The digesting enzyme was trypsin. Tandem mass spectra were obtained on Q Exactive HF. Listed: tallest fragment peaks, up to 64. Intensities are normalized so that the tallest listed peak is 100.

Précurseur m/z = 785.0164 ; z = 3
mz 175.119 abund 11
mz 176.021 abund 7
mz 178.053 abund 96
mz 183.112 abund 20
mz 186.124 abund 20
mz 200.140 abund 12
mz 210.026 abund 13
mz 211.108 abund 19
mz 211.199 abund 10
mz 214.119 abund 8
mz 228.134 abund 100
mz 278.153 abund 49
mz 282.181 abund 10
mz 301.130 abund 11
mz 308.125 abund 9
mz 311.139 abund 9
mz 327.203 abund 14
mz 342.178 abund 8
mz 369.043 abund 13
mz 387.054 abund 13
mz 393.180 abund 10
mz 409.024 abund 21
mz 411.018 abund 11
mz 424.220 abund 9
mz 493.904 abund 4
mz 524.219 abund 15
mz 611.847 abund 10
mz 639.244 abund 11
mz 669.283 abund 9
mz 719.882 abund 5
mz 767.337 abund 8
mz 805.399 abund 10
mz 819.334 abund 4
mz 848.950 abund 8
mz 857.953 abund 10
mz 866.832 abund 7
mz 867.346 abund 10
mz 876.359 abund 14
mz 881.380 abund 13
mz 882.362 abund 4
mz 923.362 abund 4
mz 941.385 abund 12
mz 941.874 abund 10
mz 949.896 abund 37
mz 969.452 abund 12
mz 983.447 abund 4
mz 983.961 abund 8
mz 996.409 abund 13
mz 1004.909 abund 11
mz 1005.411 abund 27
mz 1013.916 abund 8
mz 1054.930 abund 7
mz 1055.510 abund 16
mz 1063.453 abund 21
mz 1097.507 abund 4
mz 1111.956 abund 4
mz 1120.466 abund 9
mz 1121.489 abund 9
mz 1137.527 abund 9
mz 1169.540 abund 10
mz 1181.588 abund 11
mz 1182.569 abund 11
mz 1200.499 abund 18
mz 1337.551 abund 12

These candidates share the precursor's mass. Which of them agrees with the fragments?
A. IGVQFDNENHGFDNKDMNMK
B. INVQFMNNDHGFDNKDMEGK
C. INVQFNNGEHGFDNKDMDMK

Pick C, INVQFNNGEHGFDNKDMDMK. Matches (b and y ions) = 2 for A, 7 for B and 18 for C.

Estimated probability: 99%
Explained peaks: 228.134 b2; 278.153 y2; 949.896 y16++; 1005.411 y17-NH3++; 1063.453 y18++; 186.124 internal-NV-CO; 211.108 b2-NH3; 1200.499 y10; 524.219 y4; 327.203 b3; 876.359 y15++; 881.380 y7; 996.409 y8; 941.385 y16-NH3++; 1337.551 y11; 200.140 a2; 1004.909 y17-H2O++; 639.244 y5; 867.346 y15-H2O++; 393.180 y3; 669.283 y11++; 1120.466 y19++; 214.119 internal-NV; 767.337 y6; 342.178 internal-NVQ; 1013.916 y17++; 1054.930 y18-NH3++; 819.334 y14++; 1111.956 y19-NH3++